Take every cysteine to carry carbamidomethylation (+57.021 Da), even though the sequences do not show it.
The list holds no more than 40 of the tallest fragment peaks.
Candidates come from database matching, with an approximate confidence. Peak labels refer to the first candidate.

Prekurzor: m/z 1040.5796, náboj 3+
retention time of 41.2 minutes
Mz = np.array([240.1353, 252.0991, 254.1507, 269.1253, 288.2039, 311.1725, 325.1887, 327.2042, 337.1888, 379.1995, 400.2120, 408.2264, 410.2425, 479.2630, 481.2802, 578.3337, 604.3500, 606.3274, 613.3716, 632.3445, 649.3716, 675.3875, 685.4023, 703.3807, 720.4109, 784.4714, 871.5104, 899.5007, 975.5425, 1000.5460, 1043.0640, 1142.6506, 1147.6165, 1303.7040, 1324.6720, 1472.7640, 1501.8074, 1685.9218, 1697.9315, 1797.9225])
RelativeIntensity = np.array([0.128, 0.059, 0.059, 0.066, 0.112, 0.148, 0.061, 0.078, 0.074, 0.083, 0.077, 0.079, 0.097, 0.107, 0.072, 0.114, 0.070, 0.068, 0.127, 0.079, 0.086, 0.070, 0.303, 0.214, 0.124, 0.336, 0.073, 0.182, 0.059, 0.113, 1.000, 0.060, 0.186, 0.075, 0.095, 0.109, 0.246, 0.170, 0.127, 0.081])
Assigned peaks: 288.2039 y(2) | 685.4023 y(6) | 784.4714 y(7) | 899.5007 y(8) | 1000.5460 y(9) | 1147.6165 y(10) | 1303.7040 y(12) | 1501.8074 y(14) | 1697.9315 y(16) | 240.1353 b(3) | 311.1725 b(4) | 408.2264 b(5) | 479.2630 b(6) | 720.4109 b(9) | 254.1507 internal-PGV | 325.1887 internal-PGVA | 337.1888 internal-APAP | 379.1995 internal-PPPS | 410.2425 internal-PAAAV
Ranking: {"AAPAPAAAVPPPSPGVAPVPTGVFTDVPVSNIR": 0.85, "something else": 0.15}
Mods: none | Elemental formula: C143H227N37O41 | Error: +11.4 ppm | Cleavages seen: 14 of 32 | Observed mass: 3118.717 Da | Residues whose order the peaks leave open: A1-P3, A7-V9, P10-A17, P18-V19, P20-T21, G22-V23, P28-N31, I32-R33

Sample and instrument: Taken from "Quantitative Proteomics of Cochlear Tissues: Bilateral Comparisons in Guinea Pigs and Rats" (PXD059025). The study's record names Rattus norvegicus and Cavia porcellus. Recorded for this sample: run type: fraction series; material: cochlea (whole tissue); health: healthy; extract: SDS-PAGE in-gel trypsin digest; fraction: gel slice 4. The protein sample was treated with trypsin for digestion. Spectra from Q Exactive, fragmentation method HCD.